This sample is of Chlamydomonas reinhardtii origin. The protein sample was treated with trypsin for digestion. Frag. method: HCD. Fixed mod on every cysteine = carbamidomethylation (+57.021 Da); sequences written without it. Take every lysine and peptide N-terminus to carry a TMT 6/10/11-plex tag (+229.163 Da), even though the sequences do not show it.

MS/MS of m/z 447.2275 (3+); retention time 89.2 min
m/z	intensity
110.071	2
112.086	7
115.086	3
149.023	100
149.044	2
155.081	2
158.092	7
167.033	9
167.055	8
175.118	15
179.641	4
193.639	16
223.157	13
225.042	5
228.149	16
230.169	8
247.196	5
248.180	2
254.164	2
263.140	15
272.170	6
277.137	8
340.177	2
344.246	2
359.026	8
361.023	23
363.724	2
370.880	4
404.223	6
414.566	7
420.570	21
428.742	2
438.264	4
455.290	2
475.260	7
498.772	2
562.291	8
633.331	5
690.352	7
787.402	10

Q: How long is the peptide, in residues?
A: 11 residues.

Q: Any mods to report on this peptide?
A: Yes, the peptide carries phosphorylation on S2.

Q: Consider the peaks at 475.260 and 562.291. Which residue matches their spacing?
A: Here the gap is 87.031, a match for serine (S) with its residue mass of 87.032.

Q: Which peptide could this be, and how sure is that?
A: RS(+79.97)PGASAASAR (99%)

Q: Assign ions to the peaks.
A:
- imm R-NH3, 112.09
- y1-NH3, 158.09
- y1, 175.12
- b1 2+, 193.64
- b2-H3PO4 2+, 228.15
- intact tag, 230.17
- y9 3+, 263.14
- b2 2+, 277.14
- y4, 404.22
- precursor-H3PO4 3+, 414.57
- b2-H3PO4, 455.29
- y5, 475.26
- b9-H3PO4 2+, 498.77
- y6, 562.29
- y7, 633.33
- y8, 690.35
- y9, 787.40